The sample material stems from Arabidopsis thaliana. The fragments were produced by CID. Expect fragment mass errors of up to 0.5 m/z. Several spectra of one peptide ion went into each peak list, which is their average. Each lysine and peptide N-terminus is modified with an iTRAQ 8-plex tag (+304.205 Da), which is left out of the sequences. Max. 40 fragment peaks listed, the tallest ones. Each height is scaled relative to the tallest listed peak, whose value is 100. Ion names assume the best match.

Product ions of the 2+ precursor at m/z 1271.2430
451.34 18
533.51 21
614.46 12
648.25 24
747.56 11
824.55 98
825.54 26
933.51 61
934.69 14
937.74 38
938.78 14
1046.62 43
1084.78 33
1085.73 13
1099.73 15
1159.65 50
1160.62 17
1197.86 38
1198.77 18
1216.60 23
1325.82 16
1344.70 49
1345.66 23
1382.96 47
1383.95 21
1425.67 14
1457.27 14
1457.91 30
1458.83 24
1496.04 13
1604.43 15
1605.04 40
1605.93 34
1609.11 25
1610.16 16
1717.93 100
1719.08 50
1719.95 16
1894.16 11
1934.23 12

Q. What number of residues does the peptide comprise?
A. 18 residues in total.

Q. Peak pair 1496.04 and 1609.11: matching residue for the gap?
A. The distance between the peaks is 113.07, which fits the residue mass of leucine or isoleucine (L/I), 113.08.

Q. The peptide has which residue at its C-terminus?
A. Lysine, i.e. K.

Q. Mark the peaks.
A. 451.34 -> y1 +K; 614.46 -> y2 +Y; 824.55 -> y4 +PL; 937.74 -> y5 +L; 1084.78 -> y6 +F; 1197.86 -> y7 +L; 1325.82 -> y9 +GA; 1382.96 -> y10 +G; 1496.04 -> y11 +L; 1609.11 -> y12 +L; 1894.16 -> y15 +VAD; 533.51 -> b2 +LD; 648.25 -> b3 +D; 747.56 -> b4 +V; 933.51 -> b6 +AD; 1046.62 -> b7 +L; 1159.65 -> b8 +L; 1216.60 -> b9 +G; 1344.70 -> b11 +GA; 1457.91 -> b12 +L; 1605.04 -> b13 +F; 1717.93 -> b14 +L; 825.54 -> y4 isotope; 934.69 -> b6 isotope; 938.78 -> y5 isotope; 1085.73 -> y6 isotope; 1160.62 -> b8 isotope; 1345.66 -> b11 isotope; 1383.95 -> y10 isotope; 1458.83 -> b12 isotope; 1605.93 -> b13 isotope; 1610.16 -> y12 isotope; 1719.08 -> b14 isotope

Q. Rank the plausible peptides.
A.
- LDDVADLLGGALFLPLYK: 99%

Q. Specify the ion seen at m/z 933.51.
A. At m/z 933.51 the ion is b6, which denotes the first 6 residues (LDDVAD), charge 1+.

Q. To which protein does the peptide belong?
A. Carotene epsilon-monooxygenase, chloroplastic (CYP97C1, Q6TBX7), residues 86 to 103.

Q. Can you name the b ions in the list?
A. b2, b3, b4, b6, b7, b8, b9, b11, b12, b13 and b14.